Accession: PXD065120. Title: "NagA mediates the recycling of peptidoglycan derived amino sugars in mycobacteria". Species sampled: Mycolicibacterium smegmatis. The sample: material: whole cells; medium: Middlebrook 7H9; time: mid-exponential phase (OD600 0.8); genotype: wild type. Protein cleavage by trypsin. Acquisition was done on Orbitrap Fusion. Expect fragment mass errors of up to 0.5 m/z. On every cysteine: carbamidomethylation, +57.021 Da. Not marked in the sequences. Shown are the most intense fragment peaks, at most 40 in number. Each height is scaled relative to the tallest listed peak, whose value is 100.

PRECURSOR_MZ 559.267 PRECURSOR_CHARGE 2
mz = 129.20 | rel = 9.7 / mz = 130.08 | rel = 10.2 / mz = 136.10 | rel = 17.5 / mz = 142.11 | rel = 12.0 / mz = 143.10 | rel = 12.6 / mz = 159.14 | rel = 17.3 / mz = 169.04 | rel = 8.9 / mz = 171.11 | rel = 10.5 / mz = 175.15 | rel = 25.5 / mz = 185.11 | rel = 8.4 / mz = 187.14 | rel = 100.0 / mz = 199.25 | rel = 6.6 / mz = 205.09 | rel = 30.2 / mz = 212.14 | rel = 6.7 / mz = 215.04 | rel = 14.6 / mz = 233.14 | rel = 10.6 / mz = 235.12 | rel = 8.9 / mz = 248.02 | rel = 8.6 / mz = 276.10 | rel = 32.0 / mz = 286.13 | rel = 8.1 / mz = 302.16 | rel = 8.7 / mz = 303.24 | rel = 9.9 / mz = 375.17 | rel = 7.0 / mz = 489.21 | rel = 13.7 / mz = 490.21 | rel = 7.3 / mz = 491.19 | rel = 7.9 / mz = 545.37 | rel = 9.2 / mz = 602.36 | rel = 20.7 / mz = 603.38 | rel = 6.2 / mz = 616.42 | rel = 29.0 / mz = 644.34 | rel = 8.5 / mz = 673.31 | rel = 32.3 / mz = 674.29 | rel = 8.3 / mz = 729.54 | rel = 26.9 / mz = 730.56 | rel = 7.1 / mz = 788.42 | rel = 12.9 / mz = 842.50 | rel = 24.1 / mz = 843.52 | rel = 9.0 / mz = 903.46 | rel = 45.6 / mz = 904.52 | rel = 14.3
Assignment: DVDDALWQR (confidence 99%)
Monoisotopic mass: 1116.5200 Da; Share of listed intensity explained: 51%; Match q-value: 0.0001; Precursor neutral mass: 1116.519 Da
Fragment matches:
ion	m/z
imm(W)	159.14
y1	175.15
a2	187.14
b2	215.04
y2-NH3	286.13
a3	302.16
y2	303.24
y3	489.21
y4	602.36
y4 iso1	603.38
y5	673.31
y5 iso1	674.29
y6	788.42
y7	903.46
y7 iso1	904.52